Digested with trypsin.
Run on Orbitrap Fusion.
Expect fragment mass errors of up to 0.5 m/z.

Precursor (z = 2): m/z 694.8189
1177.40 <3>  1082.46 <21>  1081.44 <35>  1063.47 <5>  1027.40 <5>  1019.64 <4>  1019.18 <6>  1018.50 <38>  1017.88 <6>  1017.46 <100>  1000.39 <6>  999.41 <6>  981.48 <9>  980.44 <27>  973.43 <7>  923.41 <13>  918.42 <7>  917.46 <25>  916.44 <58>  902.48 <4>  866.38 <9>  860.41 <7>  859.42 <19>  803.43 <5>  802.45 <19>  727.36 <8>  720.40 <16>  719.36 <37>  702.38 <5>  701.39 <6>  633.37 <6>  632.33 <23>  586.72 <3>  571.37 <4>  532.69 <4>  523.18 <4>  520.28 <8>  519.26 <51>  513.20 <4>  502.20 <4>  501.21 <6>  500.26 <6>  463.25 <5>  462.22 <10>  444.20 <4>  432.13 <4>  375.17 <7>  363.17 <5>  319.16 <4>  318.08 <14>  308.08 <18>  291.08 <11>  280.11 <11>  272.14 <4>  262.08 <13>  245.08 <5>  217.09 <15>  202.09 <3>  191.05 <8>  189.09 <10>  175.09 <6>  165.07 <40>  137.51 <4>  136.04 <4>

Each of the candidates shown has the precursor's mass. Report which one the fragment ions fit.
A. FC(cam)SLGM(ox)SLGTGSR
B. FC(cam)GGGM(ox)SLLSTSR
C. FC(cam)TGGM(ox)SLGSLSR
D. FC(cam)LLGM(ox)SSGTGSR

C = FC(cam)TGGM(ox)SLGSLSR. The matched b and y ions number 5 for A, 6 for B, 13 for C and 5 for D.

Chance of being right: 99%
Peak identities:
y1: 175.09
y2-NH3: 245.08
y2: 262.08
a2: 280.11
b2-NH3: 291.08
b2: 308.08
y3: 375.17
y4-H2O: 444.20
y4: 462.22
y5: 519.26
y5 iso1: 520.28
b5: 523.18
y6: 632.33
y6 iso1: 633.37
y7-H2O: 701.39
y7: 719.36
y7 iso1: 720.40
y8: 866.38
y9: 923.41
y10: 980.44
y10 iso1: 981.48
y11-H2O: 1063.47
y11: 1081.44
y11 iso1: 1082.46